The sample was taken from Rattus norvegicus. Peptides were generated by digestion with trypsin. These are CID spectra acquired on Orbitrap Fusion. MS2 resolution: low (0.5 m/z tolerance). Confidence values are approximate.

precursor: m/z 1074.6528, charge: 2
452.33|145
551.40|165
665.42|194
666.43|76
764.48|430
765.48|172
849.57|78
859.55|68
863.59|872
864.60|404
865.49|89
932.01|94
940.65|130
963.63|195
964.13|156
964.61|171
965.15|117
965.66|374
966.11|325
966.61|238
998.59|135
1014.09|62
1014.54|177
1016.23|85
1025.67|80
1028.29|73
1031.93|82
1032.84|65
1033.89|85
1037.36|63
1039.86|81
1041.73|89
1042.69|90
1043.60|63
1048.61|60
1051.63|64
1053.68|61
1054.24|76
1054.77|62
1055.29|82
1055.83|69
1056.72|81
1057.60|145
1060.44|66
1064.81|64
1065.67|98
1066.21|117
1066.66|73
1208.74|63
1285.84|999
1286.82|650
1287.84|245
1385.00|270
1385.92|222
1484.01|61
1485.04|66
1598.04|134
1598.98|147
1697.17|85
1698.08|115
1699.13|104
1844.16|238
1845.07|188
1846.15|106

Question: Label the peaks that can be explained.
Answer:
940.65  y3
1285.84  y6
1385.00  y7
1484.01  y8
1598.04  y9
1697.17  y10
452.33  b1
551.40  b2
665.42  b3
764.48  b4
863.59  b5
1208.74  b8
1698.08  b10
1065.67  prec-H2O++
666.43  b3 M+1
765.48  b4 M+1
864.60  b5 M+1
1286.82  y6 M+1
1385.92  y7 M+1
1485.04  y8 M+1
1598.98  y9 M+1
1699.13  b10 M+1

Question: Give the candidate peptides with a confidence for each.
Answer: (itraq8)-FVNVVPTFGK(itraq8)K(itraq8)
Reliability: 0.99

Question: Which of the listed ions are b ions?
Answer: b1, b2, b3, b4, b5, b8 and b10.

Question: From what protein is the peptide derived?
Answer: Small ribosomal subunit protein eS30 (Fau, P62864), residues 42 to 52 (not unique: other genes encoding it, 2).

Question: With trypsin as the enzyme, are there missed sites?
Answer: n = 1; after K10.